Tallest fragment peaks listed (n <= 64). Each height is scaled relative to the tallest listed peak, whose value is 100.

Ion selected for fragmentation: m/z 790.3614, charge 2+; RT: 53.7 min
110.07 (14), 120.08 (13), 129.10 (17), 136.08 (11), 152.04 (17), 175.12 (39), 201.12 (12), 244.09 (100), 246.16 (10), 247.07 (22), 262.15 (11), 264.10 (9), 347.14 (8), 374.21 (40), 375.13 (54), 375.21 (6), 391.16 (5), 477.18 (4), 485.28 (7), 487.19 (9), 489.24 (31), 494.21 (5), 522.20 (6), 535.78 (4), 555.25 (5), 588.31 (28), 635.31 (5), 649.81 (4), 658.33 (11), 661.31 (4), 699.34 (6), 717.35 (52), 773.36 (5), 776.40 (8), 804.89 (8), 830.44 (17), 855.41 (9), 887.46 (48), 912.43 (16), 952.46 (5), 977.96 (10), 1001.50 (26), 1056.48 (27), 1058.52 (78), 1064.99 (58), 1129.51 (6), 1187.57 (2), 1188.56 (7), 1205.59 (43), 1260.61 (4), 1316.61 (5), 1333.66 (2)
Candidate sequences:
1. MDQFGNGLEVDQAR [0.99]
Mods: none
Mass error: -0.9 ppm
Bonds covered: 12 of 13
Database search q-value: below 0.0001
Taxon: Mus musculus
Precursor neutral mass: 1578.708 Da
Residues the ladder does not order: M1-D2
Assigned peaks: 120.08 is Imm-F; 175.12 is y(1); 246.16 is y(2); 247.07 is b(2); 347.14 is a(3); 374.21 is y(3); 375.13 is b(3); 391.16 is int(DQF); 489.24 is y(4); 494.21 is a(4); 522.20 is b(4); 588.31 is y(5); 658.33 is y(12)-18(2+); 699.34 is y(6)-18; 717.35 is y(6); 830.44 is y(7); 887.46 is y(8); 1001.50 is y(9); 1058.52 is y(10); 1187.57 is y(11)-18; 1188.56 is y(11)-17; 1205.59 is y(11); 1316.61 is y(12)-17; 1333.66 is y(12)

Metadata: The sample derives from Mus musculus. Sample details: material: nuclear extract; extract: GFP-trap immunoprecipitate. Proteins were digested with trypsin. For these measurements the instrument was Q Exactive HF-X and fragmentation was done by HCD.